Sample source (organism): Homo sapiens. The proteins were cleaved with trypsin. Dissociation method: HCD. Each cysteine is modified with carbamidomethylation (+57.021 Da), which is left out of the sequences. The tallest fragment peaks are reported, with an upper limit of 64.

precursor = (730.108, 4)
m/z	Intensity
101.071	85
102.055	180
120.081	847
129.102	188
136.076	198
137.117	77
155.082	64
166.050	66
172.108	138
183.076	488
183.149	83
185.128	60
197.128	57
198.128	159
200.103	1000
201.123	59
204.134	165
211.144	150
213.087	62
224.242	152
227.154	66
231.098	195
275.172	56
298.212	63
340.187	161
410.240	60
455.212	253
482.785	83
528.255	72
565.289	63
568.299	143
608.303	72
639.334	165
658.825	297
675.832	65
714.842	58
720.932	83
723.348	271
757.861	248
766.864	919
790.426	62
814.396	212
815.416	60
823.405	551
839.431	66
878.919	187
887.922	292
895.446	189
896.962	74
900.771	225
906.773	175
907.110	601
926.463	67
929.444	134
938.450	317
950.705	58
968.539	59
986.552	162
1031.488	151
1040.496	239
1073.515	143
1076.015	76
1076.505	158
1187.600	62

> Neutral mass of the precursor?
First m/z − 1.00728, then × 4: 2916.403 Da.

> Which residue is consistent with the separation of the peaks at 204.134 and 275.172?
Delta = 71.038; match: alanine (A) (residue mass 71.037).

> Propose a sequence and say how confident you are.
AQPLEDLAGFTELSETSGHTQESLTAGK (confidence 99%)

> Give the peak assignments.
* 200.10 = b2
* 766.86 = y15++
* 120.08 = imm(F)
* 823.41 = y16++
* 183.08 = b2-NH3
* 938.45 = y18++
* 658.83 = y13++
* 887.92 = y17++
* 723.35 = y14++
* 455.21 = int PLED
* 757.86 = y15-H2O++
* 1040.50 = y20++
* 814.40 = y16-H2O++
* 231.10 = int TE
* 895.45 = b9
* 129.10 = y1-H2O
* 878.92 = y17-H2O++
* 102.06 = imm(E)
* 906.77 = y26+++
* 204.13 = y2
* 639.33 = int PLEDLA
* 340.19 = int PLE
* 1031.49 = y20-H2O++
* 211.14 = int PL
* 568.30 = int PLEDL
* 172.11 = a2
* 929.44 = y18-H2O++
* 101.07 = imm(Q)
* 183.15 = int PL-CO
* 1076.02 = y21++
* 608.30 = y12++
* 213.09 = int TE-H2O
* 410.24 = b4
* 185.13 = int LA
* 201.12 = int LS
* 275.17 = y3